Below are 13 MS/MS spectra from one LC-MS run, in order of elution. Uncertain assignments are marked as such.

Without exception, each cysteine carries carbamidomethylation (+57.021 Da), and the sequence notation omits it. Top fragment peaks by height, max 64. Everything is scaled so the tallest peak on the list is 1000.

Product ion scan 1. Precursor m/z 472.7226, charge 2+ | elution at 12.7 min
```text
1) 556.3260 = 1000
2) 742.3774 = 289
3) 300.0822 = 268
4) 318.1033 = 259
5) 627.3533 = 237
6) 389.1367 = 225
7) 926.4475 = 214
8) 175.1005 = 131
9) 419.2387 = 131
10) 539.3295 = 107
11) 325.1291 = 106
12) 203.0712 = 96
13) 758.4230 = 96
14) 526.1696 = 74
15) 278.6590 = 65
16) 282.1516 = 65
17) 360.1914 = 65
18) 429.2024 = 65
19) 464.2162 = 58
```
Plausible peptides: {"DSDAPVQGR": "high, 90%"}
Theoretical neutral mass: 943.4359 Da
Precursor mass error: -5.6 ppm
Explained peaks:
y5^2	278.6590
b3-H2O	300.0822
y3	360.1914
b4	389.1367
precursor-NH3^2	464.2162
y5	556.3260
y6	627.3533
y7	742.3774

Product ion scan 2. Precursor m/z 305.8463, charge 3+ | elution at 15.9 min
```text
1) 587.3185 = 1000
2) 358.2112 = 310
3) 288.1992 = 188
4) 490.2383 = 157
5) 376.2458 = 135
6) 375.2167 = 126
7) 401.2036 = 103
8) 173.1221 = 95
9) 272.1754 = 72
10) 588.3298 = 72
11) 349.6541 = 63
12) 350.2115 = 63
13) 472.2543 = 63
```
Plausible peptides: {"SLKPDSIR": "high, 90%"}
Theoretical neutral mass: 914.5185 Da
Precursor mass error: -1.6 ppm
Explained peaks:
y2	288.1992
y6^2	358.2112
y4-H2O	472.2543
y5	587.3185

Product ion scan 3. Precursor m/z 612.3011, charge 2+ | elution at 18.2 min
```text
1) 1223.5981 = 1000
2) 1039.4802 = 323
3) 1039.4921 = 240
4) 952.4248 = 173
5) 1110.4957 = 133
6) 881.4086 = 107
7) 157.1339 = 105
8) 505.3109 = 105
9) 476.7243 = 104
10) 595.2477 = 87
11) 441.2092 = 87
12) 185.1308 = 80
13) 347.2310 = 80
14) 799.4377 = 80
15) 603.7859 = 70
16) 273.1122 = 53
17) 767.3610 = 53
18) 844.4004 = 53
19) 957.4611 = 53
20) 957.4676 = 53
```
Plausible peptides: {"IASANM[Oxidation]DGTSLK": "very high, 99%"}
Theoretical neutral mass: 1222.5864 Da
Precursor mass error: +1.1 ppm
Explained peaks:
a2	157.1339
b2	185.1308
y3	347.2310
y8^2	441.2092
y9^2	476.7243
y5	505.3109
precursor-NH3^2	603.7859
y7	767.3610
y8	881.4086
y9	952.4248
y10	1039.4802
y11	1110.4957
precursor	1223.5981

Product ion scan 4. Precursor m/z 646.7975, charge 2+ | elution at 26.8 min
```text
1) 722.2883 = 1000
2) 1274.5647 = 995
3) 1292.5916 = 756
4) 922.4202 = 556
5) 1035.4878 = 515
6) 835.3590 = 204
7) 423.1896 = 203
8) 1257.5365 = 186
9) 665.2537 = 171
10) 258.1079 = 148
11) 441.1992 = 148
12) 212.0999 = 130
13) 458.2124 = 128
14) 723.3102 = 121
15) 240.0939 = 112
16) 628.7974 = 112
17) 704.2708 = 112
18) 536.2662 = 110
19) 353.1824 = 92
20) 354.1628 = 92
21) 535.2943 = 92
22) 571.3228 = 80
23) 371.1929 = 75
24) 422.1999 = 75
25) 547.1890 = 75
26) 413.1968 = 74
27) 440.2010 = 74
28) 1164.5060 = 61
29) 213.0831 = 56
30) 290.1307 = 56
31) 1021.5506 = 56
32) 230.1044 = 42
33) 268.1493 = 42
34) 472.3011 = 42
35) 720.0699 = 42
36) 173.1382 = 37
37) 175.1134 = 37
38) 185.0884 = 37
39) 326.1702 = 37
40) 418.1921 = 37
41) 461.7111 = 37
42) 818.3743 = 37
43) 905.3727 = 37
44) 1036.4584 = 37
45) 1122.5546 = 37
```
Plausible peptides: {"QELSIGTNCDR": "high, 90%"}
Theoretical neutral mass: 1291.5827 Da
Precursor mass error: -1.7 ppm
Explained peaks:
b2-H2O	240.0939
b2	258.1079
b3-H2O	353.1824
b3-NH3	354.1628
b3	371.1929
y7^2	418.1921
b4-NH3	441.1992
y8^2	461.7111
y4-NH3	547.1890
y6-H2O	704.2708
y6	722.2883
y7	835.3590
y8-NH3	905.3727
y8	922.4202
y9	1035.4878
precursor	1292.5916

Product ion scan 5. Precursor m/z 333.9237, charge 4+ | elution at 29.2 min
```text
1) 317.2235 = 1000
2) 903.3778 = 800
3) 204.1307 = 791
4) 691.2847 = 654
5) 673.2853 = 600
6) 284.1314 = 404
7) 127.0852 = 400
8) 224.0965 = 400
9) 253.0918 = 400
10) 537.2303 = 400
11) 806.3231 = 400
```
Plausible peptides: {"DGPFHHDPILGK": "high, 90%"}
Theoretical neutral mass: 1331.6622 Da
Precursor mass error: +2.6 ppm
Explained peaks:
y2	204.1307
int HD	253.0918
y3	317.2235
b6-H2O	673.2853
b6	691.2847
b7	806.3231
b8	903.3778

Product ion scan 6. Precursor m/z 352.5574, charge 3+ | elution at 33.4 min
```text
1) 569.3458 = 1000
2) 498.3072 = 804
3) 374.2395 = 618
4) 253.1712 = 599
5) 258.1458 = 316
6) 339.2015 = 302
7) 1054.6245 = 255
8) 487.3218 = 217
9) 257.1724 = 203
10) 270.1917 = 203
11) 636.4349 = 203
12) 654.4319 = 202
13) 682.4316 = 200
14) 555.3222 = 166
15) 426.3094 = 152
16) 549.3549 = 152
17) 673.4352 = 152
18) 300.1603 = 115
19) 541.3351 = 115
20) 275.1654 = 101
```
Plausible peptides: {"LRIDALVQK": "very high, 99%"}
Theoretical neutral mass: 1054.6499 Da
Precursor mass error: +0.5 ppm
Explained peaks:
y2-NH3	258.1458
b2	270.1917
y3	374.2395
y4	487.3218
b4	498.3072
y5-NH3	541.3351
b5	569.3458
a6	654.4319
b6	682.4316

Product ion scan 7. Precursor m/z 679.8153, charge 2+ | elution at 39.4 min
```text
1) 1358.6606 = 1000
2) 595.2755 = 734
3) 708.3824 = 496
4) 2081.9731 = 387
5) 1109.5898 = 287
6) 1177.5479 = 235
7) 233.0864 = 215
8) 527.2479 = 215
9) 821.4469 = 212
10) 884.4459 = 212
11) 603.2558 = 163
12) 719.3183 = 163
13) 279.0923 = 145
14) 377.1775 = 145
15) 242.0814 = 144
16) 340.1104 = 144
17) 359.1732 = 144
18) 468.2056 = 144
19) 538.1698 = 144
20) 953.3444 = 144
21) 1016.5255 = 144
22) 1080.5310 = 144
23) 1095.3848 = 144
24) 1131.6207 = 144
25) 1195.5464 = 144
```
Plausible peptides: {"YDGSDLIAM[Oxidation]TTR": "high, 90%"}
Theoretical neutral mass: 1357.6184 Da
Precursor mass error: -1.7 ppm
Explained peaks:
b2	279.0923
b5	538.1698
y5	595.2755
y6	708.3824
y7	821.4469
y10-CH4SO	1016.5255
y10	1080.5310
y11-H2O	1177.5479
y11	1195.5464

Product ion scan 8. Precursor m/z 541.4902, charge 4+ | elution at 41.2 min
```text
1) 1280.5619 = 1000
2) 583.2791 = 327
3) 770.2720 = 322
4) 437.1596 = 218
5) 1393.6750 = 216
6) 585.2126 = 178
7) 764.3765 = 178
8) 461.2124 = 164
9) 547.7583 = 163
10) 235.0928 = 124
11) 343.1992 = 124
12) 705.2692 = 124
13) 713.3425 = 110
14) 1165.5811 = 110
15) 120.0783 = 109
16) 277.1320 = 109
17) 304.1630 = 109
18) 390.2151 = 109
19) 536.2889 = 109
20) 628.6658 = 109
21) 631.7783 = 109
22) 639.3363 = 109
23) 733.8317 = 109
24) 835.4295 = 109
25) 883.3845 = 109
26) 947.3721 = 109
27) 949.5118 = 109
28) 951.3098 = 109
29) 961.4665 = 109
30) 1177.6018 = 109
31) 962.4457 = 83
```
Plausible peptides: {"CEFGFELDADEHHCVAVK": "low, 60%"}
Explained peaks:
immonium F	120.0783
y9^2	547.7583
y10^2	583.2791
y11-H2O^2	631.7783
b6	770.2720
y8-H2O	961.4665
y8-NH3	962.4457
y11	1280.5619
y12	1393.6750

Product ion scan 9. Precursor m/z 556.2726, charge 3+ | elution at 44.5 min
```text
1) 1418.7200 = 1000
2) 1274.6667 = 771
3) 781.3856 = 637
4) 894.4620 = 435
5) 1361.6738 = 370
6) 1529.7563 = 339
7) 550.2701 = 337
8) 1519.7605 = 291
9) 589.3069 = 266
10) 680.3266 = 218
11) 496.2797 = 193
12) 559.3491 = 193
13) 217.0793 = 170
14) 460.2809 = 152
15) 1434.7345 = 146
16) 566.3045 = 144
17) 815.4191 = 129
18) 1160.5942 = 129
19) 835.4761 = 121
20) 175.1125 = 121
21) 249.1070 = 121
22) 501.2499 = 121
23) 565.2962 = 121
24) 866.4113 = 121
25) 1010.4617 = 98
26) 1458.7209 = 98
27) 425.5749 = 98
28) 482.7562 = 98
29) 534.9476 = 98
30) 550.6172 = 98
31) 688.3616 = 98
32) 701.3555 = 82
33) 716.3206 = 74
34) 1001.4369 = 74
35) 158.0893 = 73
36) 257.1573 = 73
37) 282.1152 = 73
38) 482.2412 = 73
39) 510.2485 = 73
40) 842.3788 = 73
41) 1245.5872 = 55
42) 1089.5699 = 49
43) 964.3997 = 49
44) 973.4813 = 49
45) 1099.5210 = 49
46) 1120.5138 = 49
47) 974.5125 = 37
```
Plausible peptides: {"M[Oxidation]TGSPADRFEVWVR": "high, 90%"}
Theoretical neutral mass: 1665.7933 Da
Precursor mass error: +1.6 ppm
Explained peaks:
y1-NH3	158.0893
y2-NH3	257.1573
y7^2	496.2797
precursor-H2O^3	550.2701
y9^2	589.3069
y12-NH3^2	701.3555
y7-NH3	974.5125
y9-NH3	1160.5942
y10	1274.6667
y11	1361.6738
y12	1418.7200
y13	1519.7605

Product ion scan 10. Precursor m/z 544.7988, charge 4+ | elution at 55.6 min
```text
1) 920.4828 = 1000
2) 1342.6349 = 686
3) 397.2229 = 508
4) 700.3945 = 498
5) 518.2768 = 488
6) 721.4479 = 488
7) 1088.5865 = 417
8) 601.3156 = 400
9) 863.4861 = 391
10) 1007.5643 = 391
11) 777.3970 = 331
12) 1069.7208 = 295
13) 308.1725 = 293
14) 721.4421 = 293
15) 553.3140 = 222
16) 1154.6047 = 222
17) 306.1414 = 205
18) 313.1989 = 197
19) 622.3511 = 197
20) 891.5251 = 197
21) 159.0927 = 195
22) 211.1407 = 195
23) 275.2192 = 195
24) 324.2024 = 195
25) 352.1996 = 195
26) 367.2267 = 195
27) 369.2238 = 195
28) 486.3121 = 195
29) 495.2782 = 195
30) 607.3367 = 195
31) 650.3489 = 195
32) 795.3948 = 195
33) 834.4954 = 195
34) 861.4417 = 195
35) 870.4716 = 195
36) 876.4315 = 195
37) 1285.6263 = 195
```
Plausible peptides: {"VKPIWPIGMFSGYVDNPKK": "high, 90%"}
Theoretical neutral mass: 2175.1551 Da
Precursor mass error: +5.1 ppm
Explained peaks:
immonium W	159.0927
b2-NH3	211.1407
int PIW	397.2229
y4	486.3121
y17^3	650.3489
y6	700.3945
b6	721.4421
y8	920.4828
precursor^2	1088.5865
y10	1154.6047
y11	1285.6263
y12	1342.6349

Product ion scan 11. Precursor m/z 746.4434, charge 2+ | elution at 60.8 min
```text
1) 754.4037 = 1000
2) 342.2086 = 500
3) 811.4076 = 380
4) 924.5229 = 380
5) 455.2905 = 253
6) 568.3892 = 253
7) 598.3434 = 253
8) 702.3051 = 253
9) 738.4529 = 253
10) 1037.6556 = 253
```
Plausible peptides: {"ELVLIIGPPDNLAK": "high, 90%"}
Theoretical neutral mass: 1490.8708 Da
Precursor mass error: +0.9 ppm
Explained peaks:
b3	342.2086
b4	455.2905
y7	754.4037
y9	924.5229

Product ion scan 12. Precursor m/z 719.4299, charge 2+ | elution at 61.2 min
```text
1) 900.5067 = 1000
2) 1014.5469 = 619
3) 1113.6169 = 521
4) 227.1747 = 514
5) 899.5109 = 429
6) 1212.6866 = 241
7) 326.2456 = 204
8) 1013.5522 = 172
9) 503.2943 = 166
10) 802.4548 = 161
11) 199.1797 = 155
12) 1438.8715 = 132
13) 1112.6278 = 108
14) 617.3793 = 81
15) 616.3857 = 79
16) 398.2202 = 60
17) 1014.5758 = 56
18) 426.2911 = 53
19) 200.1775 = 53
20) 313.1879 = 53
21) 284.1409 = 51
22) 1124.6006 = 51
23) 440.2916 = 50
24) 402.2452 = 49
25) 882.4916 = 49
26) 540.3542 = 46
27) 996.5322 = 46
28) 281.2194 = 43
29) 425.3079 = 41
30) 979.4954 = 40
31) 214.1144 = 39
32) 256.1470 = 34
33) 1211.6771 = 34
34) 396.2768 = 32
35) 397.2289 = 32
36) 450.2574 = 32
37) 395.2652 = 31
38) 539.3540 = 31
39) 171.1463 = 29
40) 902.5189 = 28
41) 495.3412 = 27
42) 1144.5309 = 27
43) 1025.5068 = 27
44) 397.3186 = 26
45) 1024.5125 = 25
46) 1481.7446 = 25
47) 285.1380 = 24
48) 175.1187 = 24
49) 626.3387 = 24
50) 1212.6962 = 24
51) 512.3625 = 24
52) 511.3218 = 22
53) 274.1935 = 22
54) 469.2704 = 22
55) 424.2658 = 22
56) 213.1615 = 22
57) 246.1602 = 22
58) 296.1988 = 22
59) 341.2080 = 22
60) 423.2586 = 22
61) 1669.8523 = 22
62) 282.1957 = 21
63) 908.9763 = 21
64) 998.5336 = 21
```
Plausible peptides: {"LLVVNPWLTQVR": "very high, 99%"}
Theoretical neutral mass: 1436.8504 Da
Precursor mass error: -3.6 ppm
Explained peaks:
y1	175.1187
a2	199.1797
b2	227.1747
int VVN	313.1879
b3	326.2456
a4	397.3186
y3	402.2452
b4	425.3079
y7^2	450.2574
y4	503.2943
b5	539.3540
y5	616.3857
y6	802.4548
y7-NH3	882.4916
y7	899.5109
y8-NH3	996.5322
y8	1013.5522
y9	1112.6278
y10	1211.6771

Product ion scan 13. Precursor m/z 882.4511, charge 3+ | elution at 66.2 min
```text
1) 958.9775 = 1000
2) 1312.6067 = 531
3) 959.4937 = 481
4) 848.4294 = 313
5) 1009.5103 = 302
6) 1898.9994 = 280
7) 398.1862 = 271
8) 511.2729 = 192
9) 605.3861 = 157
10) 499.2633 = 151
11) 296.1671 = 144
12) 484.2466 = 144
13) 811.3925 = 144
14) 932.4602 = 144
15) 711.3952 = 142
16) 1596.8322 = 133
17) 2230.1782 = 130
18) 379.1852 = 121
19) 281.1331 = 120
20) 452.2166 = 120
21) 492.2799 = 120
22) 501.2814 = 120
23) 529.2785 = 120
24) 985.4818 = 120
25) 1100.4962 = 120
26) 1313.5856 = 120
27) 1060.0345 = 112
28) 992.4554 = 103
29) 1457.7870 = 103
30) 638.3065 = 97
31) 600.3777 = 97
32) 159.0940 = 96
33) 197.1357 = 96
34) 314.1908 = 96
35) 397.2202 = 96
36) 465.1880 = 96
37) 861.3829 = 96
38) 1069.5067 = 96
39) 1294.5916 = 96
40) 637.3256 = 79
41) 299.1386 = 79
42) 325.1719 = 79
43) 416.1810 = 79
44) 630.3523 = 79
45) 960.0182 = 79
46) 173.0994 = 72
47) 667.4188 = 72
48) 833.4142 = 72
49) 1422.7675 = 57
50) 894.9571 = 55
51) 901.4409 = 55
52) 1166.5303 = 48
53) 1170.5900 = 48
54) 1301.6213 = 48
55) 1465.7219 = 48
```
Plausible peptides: {"AGWTIVTPPTPVIPDDHPLWMSSK": "high, 90%"}
Theoretical neutral mass: 2644.3359 Da
Precursor mass error: -1.7 ppm
Explained peaks:
immonium W	159.0940
b4-H2O	398.1862
y4	452.2166
y8-H2O^2	484.2466
int PPTPV	492.2799
a5	501.2814
b5-H2O	511.2729
b5	529.2785
y5	638.3065
b7-H2O	711.3952
y14^2	811.3925
y7	848.4294
y16-H2O^2	901.4409
y17^2	958.9775
y8	985.4818
y18^2	1009.5103
y11-H2O	1294.5916
y11	1312.6067
y20	2230.1782

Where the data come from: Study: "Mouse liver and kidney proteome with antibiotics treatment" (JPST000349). The sample was sourced from Mus musculus. The study asks how dysbiosis (altered gut flora, for example after antibiotic treatment) changes protein levels in mouse liver and kidney, focusing on drug-metabolizing enzymes and transporters relevant to pharmacokinetics. Recorded for this sample: material: kidney. Protease used: trypsin. Instrument of acquisition: TripleTOF 5600.